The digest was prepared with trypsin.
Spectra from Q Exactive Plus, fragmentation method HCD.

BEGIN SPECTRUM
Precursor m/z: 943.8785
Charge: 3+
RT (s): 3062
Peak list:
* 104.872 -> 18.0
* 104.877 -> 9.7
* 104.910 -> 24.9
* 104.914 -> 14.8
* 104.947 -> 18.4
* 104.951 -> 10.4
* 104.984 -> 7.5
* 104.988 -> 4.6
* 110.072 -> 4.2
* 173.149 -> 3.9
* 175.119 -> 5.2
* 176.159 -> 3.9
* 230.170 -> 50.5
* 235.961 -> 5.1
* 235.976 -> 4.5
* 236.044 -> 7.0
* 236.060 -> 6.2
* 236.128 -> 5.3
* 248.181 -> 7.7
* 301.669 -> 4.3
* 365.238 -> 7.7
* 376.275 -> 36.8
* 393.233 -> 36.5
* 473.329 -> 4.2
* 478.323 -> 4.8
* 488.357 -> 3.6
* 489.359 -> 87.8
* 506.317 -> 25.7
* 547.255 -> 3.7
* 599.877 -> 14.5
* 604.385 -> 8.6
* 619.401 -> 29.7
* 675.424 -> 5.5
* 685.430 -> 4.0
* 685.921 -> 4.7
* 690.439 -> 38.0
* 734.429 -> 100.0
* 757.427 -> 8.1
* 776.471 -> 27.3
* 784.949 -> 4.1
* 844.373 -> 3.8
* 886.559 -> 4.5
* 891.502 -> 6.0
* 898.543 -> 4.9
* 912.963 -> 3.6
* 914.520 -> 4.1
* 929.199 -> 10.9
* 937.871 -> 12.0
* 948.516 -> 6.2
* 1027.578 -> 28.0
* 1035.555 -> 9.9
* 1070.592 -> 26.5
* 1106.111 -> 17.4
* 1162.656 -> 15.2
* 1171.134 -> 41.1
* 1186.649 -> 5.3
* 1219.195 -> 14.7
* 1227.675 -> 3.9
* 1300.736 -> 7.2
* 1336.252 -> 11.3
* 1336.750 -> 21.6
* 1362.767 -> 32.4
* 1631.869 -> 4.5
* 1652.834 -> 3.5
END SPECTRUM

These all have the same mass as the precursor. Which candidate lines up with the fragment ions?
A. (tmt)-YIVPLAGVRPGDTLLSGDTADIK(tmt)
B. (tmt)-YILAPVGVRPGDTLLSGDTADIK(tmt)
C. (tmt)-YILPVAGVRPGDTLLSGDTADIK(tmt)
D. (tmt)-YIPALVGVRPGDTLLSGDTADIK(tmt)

Candidate B. Matched ions (b and y): 21 for A, 25 for B, 23 for C and 21 for D.

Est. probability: 99%
Assigned peaks: 230.170 [tag ion], 365.238 [a1], 376.275 [y1], 393.233 [b1], 478.323 [a2], 489.359 [y2], 506.317 [b2], 599.877 [b9²⁺], 604.385 [y3], 619.401 [b3], 675.424 [y4], 690.439 [b4], 734.429 [b12²⁺], 776.471 [y5], 784.949 [b13²⁺], 886.559 [b6], 891.502 [y6], 937.871 [prec-H2O³⁺], 948.516 [y7], 1027.578 [b18²⁺], 1035.555 [y8], 1070.592 [y19²⁺], 1106.111 [y20²⁺], 1162.656 [y21²⁺], 1171.134 [b21²⁺], 1219.195 [y22²⁺], 1227.675 [b22²⁺], 1362.767 [y11], 1631.869 [y14]